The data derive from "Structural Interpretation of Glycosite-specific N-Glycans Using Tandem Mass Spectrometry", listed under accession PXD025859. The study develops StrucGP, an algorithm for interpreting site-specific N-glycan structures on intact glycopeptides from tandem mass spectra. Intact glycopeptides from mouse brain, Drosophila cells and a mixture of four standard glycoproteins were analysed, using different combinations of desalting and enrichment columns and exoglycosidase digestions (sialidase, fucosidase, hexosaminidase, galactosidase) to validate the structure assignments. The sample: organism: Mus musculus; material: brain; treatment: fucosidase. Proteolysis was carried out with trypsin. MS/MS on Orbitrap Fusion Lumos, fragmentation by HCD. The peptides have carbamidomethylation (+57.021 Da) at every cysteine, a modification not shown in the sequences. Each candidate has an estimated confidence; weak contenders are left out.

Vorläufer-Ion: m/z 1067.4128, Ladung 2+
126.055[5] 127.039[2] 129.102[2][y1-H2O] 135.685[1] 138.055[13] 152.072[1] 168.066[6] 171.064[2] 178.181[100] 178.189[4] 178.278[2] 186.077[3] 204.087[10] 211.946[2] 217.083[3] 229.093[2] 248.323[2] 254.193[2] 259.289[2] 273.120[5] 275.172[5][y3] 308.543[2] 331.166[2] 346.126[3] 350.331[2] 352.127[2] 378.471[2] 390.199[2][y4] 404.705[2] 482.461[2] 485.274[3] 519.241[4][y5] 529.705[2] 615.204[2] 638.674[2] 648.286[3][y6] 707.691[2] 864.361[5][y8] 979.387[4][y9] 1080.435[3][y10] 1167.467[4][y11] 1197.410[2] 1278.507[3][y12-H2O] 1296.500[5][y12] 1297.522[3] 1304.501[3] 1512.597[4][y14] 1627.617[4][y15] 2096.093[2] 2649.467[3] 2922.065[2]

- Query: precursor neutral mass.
  Evaluating 2 × (m/z − 1.00728) gives 2132.811 Da.

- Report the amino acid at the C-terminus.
  K = lysine.

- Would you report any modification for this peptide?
  Modifications to report: none.

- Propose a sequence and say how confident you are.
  {"SSSGSTDSEESTDSEEEDGAK": 0.99}